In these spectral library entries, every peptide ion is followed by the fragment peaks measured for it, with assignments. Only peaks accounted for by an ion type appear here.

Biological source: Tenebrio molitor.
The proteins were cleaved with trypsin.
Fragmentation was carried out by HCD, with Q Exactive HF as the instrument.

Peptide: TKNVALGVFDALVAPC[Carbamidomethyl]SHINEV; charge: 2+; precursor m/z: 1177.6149
110.07	14	H immonium
120.08	12	F immonium
214.12	15	int NV
230.15	24	b(2)
285.16	25	int NVA
344.19	20	b(3)
398.24	12	int NVAL
443.26	20	b(4)
482.18	14	int PC[Carbamidomethyl]SH
514.30	21	b(5)
595.27	22	int PC[Carbamidomethyl]SHI
611.31	17	y(5)
627.38	30	b(6)
684.41	11	b(7)
709.31	9	int PC[Carbamidomethyl]SHIN
783.48	24	b(8)
938.40	10	y(8)-NH3
955.43	100	y(8)
1026.47	62	y(9)
1045.57	11	b(10)
1125.54	18	y(10)
1229.69	12	b(12)
1238.62	10	y(11)
1309.66	14	y(12)
1328.76	14	b(13)
1399.80	13	b(14)
1424.69	11	y(13)
1571.76	23	y(14)
1727.84	21	y(16)
Confidence: 99%